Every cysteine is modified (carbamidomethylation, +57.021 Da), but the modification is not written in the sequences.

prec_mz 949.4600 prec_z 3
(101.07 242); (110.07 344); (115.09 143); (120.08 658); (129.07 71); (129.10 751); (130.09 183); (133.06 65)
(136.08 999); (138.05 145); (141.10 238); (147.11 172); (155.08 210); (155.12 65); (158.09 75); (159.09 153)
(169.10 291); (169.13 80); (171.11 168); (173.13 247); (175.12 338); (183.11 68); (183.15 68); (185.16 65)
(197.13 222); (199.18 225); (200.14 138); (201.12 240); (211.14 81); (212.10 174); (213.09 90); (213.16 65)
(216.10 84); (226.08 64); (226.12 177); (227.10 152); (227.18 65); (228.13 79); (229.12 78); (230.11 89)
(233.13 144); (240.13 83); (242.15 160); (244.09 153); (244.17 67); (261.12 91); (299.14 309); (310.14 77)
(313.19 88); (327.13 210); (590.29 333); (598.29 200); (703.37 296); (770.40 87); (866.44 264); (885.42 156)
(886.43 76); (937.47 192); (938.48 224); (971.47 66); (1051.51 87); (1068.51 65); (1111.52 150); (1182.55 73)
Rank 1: YYADIAKLPAISDQDMNAYLAEQSR
Estimated confidence: 0.90
Modifications: none | Error: -0.4 ppm | Share of listed intensity explained: 32% | Bonds covered: 8 of 24 | Protein's organism: Homo sapiens | Observed mass: 2845.358 Da
Assigned peaks:
m/z 101.07: immonium Q
m/z 136.08: immonium Y
m/z 158.09: y1-NH3
m/z 175.12: y1
m/z 299.14: a2
m/z 327.13: b2
m/z 590.29: y5
m/z 703.37: y6
m/z 866.44: y7
m/z 937.47: y8
m/z 938.48: y8 iso1
m/z 1051.51: y9
m/z 1182.55: y10

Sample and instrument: Sample source (organism): Homo sapiens. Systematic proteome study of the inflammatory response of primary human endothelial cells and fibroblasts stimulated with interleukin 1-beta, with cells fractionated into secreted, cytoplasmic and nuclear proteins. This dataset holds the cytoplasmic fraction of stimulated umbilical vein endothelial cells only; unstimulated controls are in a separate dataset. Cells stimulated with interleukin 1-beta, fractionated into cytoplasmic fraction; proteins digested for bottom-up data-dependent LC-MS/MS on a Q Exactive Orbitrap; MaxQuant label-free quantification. Sample conditions: strain: HUVEC (primary human umbilical vein endothelial cells); material: endothelial cells; treatment: interleukin 1-beta; extract: cytoplasmic fraction; method: Q Exactive, data-dependent acquisition, label-free. The peptides result from digestion with trypsin. Fragmentation mode: HCD.